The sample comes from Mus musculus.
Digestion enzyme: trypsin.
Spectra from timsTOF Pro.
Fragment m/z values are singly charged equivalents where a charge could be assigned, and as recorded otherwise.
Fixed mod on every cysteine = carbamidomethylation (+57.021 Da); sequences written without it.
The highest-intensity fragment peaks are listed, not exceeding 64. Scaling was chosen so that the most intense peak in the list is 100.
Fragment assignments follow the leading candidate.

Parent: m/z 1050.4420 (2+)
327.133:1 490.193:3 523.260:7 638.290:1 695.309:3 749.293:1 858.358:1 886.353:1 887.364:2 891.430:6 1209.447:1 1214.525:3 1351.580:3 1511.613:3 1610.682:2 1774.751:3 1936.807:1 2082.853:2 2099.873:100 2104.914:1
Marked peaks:
ion	m/z
b2	327.133
b3	490.193
y4	523.260
y5	638.290
y6	695.309
b5	749.293
a6	858.358
b6	886.353
y8	891.430
b8	1209.447
y10	1214.525
y11	1351.580
y12	1511.613
y13	1610.682
y15	1936.807
prec	2099.873
Hits:
  YYYVCHYCPVGN(deam)YQGR 0.98
PTMs: deamidation on N12
Chemical formula: C95H126N24O27S2
Theoretical neutral mass: 2098.8666 Da
Error: +1.4 ppm
Explained intensity: 95%
Bond coverage: 10 of 15
Protein: Cysteine-rich secretory protein 1 (Crisp1, Q03401)
Residues: 164-179
Measured neutral mass: 2098.869 Da
Order taken from the database: Y7-C8, P9-V10, Y13-R16